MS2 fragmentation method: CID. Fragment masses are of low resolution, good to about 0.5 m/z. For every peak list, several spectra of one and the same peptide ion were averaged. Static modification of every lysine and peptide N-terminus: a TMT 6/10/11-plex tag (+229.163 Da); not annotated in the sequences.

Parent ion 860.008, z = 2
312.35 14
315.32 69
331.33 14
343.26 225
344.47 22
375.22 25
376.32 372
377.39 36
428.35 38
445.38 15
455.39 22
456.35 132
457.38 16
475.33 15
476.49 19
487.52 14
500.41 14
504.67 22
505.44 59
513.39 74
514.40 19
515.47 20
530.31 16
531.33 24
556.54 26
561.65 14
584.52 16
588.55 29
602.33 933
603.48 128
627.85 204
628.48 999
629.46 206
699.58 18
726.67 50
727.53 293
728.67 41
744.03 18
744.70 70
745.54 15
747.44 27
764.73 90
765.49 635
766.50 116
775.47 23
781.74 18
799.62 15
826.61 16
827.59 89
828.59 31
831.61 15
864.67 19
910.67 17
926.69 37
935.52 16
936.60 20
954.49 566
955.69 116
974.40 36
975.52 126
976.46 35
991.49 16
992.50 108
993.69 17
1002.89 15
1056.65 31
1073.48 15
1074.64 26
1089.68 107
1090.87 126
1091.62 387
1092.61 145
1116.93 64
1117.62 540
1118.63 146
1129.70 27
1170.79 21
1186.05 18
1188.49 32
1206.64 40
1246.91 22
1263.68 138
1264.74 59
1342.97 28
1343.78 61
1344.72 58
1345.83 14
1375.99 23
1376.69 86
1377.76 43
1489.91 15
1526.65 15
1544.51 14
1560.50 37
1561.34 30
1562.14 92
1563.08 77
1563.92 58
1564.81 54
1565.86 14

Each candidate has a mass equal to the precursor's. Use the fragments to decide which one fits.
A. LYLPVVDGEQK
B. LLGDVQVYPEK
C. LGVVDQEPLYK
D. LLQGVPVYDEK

Option B, LLGDVQVYPEK. Matched b and y fragment ions: 5 for A, 18 for B, 5 for C and 9 for D.

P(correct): 99%
Fragment ions:
| m/z | ion |
|---|---|
| 315.32 | a1 |
| 343.26 | b1 |
| 376.32 | y1 |
| 377.39 | y1 13C |
| 428.35 | a2 |
| 456.35 | b2 |
| 457.38 | b2 13C |
| 505.44 | y2 |
| 513.39 | b3 |
| 514.40 | b3 13C |
| 602.33 | y3 |
| 603.48 | y3 13C |
| 628.48 | b4 |
| 629.46 | b4 13C |
| 727.53 | b5 |
| 728.67 | b5 13C |
| 747.44 | y4-H2O |
| 765.49 | y4 |
| 766.50 | y4 13C |
| 827.59 | a6 |
| 936.60 | b7-H2O |
| 954.49 | b7 |
| 975.52 | y6-NH3 |
| 976.46 | y6-NH3 13C |
| 992.50 | y6 |
| 993.69 | y6 13C |
| 1074.64 | y7-NH3 |
| 1089.68 | a8 |
| 1091.62 | y7 |
| 1092.61 | y7 13C |
| 1117.62 | b8 |
| 1118.63 | b8 13C |
| 1206.64 | y8 |
| 1263.68 | y9 |
| 1264.74 | y9 13C |
| 1343.78 | b10 |
| 1344.72 | b10 13C |
| 1376.69 | y10 |
| 1377.76 | y10 13C |